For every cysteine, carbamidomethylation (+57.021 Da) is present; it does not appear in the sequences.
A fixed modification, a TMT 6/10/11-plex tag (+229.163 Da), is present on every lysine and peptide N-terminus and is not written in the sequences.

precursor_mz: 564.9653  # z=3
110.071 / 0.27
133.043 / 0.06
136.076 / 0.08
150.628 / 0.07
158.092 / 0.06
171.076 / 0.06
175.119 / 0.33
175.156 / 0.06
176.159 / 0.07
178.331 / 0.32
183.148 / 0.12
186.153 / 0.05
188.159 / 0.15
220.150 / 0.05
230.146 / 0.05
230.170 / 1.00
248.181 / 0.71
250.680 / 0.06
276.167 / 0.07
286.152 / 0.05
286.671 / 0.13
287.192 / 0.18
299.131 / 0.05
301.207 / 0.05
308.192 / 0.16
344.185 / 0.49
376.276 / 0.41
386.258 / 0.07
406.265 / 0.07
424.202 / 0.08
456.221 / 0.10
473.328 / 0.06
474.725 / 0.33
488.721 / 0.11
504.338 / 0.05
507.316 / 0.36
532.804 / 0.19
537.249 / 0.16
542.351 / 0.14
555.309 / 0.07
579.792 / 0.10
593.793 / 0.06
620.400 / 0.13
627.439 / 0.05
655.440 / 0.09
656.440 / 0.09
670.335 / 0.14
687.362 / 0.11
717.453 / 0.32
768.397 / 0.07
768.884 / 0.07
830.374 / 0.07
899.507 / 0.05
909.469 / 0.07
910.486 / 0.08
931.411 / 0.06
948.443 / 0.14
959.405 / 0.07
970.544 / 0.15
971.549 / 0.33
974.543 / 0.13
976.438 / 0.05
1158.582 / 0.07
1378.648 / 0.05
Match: ARDDCEPLMK, 0.99
Modified residues: only the fixed ones
Explained intensity: 43%
Backbone bonds with an ion: 8 of 9
From protein: Secreted frizzled-related protein 4 (SFRP4, Q6FHJ7)
Location: 104-113
Taxon: Homo sapiens
Annotated peaks:
133.04: Imm-C(cam)
220.15: b(2)-H2O^2
230.17: tag ion
286.67: b(3)^2
301.21: b(1)
344.19: b(4)^2
376.28: y(1)
424.20: b(5)^2
488.72: b(6)^2
507.32: y(2)
537.25: b(7)^2
555.31: b(3)-NH3
593.79: b(8)^2
620.40: y(3)
670.34: b(4)-NH3
687.36: b(4)
717.45: y(4)
830.37: b(5)-NH3
948.44: a(6)
959.41: b(6)-NH3
976.44: b(6)

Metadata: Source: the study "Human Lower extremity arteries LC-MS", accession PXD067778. Organism: Homo sapiens. Experimental condition: material: lower extremity artery. The protein sample was treated with trypsin for digestion. Which instrument and fragmentation? TripleTOF 5600 and HCD.